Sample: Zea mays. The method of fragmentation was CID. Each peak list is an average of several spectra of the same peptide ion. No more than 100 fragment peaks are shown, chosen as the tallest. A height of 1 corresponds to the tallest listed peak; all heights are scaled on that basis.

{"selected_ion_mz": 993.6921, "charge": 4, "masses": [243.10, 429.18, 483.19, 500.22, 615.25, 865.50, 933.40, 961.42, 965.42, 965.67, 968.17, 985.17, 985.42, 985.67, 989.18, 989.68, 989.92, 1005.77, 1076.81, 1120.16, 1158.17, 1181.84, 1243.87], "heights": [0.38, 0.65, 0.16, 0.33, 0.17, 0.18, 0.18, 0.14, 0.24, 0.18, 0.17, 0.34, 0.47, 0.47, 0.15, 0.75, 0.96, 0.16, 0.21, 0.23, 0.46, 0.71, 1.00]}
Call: NQWADEDVEEDDVKESWEEEEEEEKPKPAPVEK
Match probability: 60%
Also possible: n/a
Ion assignments: 243.10: b2, 429.18: b3, 483.19: b4-NH3, 500.22: b4, 615.25: b5, 865.50: y8, 989.18: prec-H2O++++, 1076.81: y27+++, 1158.17: y29+++, 1181.84: y30+++, 1243.87: y31+++